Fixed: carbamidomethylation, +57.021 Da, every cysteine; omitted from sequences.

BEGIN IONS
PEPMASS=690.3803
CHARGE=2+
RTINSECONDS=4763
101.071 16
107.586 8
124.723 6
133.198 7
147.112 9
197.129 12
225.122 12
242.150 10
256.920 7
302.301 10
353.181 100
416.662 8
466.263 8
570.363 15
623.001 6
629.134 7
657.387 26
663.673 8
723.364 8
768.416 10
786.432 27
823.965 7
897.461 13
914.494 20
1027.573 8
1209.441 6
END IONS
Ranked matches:
* [Gln->pyro-Glu]-QLQLSEVPVLDR, probability 0.90
Modifications: cyclisation to pyroglutamate on the N-terminus; Cleavages seen: 3 of 11; Measured neutral mass: 1378.746 Da
Explained peaks:
- y8, 914.494
- y9, 1027.573
- b2, 225.122
- b3, 353.181
- b4, 466.263
- y8-NH3, 897.461
- a2, 197.129
- int(LQ), 242.150
- imm. Q, 101.071

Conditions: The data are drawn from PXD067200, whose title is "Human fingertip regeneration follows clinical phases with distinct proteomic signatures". This sample is of Homo sapiens origin. Proteins were cut into peptides with trypsin. Acquired on Q Exactive HF.